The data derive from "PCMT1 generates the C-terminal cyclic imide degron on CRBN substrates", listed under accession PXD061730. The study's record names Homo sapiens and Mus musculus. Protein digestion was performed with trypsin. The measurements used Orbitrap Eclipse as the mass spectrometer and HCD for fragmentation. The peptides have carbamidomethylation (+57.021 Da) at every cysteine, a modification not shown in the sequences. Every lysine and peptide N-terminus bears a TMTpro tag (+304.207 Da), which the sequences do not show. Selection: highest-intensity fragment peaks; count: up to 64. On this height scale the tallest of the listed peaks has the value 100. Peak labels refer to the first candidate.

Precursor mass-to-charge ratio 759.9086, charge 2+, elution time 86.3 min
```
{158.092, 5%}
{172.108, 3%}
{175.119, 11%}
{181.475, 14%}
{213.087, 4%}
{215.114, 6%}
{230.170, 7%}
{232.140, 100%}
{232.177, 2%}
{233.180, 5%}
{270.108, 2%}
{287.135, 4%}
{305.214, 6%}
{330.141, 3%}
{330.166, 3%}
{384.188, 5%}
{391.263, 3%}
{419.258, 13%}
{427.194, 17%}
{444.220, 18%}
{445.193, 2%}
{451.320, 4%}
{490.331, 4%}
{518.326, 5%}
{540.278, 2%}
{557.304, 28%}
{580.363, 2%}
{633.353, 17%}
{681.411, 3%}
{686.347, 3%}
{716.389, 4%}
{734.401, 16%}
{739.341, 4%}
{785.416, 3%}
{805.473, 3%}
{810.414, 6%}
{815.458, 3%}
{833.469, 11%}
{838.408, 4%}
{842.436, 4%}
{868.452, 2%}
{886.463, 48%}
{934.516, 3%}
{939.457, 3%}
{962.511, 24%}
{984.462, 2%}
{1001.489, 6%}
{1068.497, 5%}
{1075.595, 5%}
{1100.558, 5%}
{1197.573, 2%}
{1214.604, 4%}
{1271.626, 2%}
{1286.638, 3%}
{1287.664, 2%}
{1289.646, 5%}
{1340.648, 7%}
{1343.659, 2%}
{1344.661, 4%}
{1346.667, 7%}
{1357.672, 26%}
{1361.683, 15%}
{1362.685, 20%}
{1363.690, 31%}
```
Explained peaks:
mz,ion
175.12,y1
232.14,y2
444.22,y4
557.30,y5
686.35,y6
785.42,y7
886.46,y8
1001.49,y9
1100.56,y10
419.26,b1
518.33,b2
633.35,b3
734.40,b4
833.47,b5
962.51,b6
1075.60,b7
1287.66,b9
158.09,y1-NH3
215.11,y2-NH3
330.14,y3-NH3
427.19,y4-NH3
540.28,y5-NH3
868.45,y8-H2O
984.46,y9-NH3
716.39,b4-H2O
815.46,b5-H2O
391.26,a1
490.33,a2
805.47,a5
934.52,a6
213.09,int PD
270.11,int PDG
330.17,int TVE
445.19,int DTVE
305.21,whole tag
Best hit: NVDTVEIPDGR
How sure: 0.99
Modifications: only the fixed ones; Chemical formula: C58[13C]7H108N16[15N]2O23; Theoretical neutral mass: 1517.8010 Da; Share of listed intensity explained: 66%; Protein's organism: Mus musculus; Precursor neutral mass: 1517.803 Da; Residues the ladder does not order: P8-D9